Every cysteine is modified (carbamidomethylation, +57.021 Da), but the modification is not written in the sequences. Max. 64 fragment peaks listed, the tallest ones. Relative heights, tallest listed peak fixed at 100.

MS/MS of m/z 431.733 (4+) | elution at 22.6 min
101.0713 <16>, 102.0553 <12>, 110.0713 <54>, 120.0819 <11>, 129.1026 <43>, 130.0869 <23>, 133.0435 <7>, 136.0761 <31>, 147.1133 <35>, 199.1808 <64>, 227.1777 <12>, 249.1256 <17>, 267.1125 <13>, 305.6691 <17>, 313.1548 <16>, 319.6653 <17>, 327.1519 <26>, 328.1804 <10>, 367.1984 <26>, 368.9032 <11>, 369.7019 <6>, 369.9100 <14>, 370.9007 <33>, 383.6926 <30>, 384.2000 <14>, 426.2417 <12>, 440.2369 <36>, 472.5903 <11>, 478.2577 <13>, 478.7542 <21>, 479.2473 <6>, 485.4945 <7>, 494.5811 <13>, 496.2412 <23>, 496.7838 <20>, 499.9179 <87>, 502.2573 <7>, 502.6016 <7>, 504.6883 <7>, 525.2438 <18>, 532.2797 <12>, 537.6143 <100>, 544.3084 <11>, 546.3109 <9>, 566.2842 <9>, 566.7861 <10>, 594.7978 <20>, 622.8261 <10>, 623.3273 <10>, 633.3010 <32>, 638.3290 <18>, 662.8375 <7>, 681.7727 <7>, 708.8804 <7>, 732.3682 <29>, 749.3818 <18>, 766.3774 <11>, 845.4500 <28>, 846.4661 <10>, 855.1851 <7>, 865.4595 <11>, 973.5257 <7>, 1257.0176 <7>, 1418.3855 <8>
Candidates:
1) LICRAHQLVHEGYK, 0.99
Chemical formula: C76H122N24O20S; Matched intensity: 60%; Cleavages seen: 9 of 13; Protein match: Serine/threonine-protein phosphatase 6 catalytic subunit (PPP6C, O00743); Location: 232-245; Order not fixed by the main ion series: C3-H6, G12-Y13
Peak assignments:
y13^3 537.61
y12^3 499.92
a2 199.18
imm H 110.07
y1-H2O 129.10
b7^2 440.24
y1 147.11
y5 633.30
imm Y 136.08
y6 732.37
y7 845.45
y3 367.20
y1-NH3 130.09
y4 496.24
y8-NH3^2 478.75
b8^2 496.78
y12^2 749.38
imm Q 101.07
y8-H2O^2 478.26
imm E 102.06
b2 227.18
b9^2 546.31
y8 973.53
imm C(cam) 133.04

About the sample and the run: Sampled organism(s): Homo sapiens. Protein digestion was performed with trypsin. MS2 fragmentation method: HCD.